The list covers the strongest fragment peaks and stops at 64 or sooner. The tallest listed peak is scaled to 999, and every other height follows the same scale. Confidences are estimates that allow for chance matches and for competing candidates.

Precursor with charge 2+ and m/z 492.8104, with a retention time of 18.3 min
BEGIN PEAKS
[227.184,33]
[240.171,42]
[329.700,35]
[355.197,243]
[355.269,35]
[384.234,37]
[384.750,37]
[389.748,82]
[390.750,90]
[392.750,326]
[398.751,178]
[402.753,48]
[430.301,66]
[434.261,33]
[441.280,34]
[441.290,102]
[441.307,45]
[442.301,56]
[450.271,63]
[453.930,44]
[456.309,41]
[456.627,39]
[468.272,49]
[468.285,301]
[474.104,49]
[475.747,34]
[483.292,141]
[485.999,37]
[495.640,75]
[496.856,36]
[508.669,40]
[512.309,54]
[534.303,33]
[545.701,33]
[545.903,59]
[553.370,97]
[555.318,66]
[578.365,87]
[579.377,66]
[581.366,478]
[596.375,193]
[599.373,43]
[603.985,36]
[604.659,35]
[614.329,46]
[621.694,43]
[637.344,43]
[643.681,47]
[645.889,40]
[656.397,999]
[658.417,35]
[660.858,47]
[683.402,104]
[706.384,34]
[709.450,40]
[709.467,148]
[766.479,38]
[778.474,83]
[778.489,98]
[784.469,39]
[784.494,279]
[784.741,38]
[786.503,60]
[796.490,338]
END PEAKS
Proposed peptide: SLKPEKLLG (99%)
Elemental formula: C45H81N11O13
Precursor error: +4.8 ppm
Matched intensity: 55%
Bond coverage: 5 of 8
Species: Mus musculus
Precursor neutral mass: 983.606 Da
Order not fixed by the main ion series: S1-L2, P4-E5, L8-G9
Fragment assignments: internal-KPE 355.197, internal-KLL 355.269, y7-NH3^2 384.234, b7-H2O^2 389.748, y7^2 392.750, b7^2 398.751, y4 430.301, internal-KPEK 483.292, b5 555.318, internal-PEKLL 581.366, y6 656.397, b6 683.402, y7-H2O 766.479, b7-H2O 778.489, y7 784.494, b7 796.490

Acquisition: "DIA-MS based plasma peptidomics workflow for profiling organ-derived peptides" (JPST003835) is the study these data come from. The sample was sourced from Mus musculus. Sample conditions: material: liver; extract: endogenous peptide extract. Prep note: protease digestion skipped. Tandem mass spectra were obtained on timsTOF HT.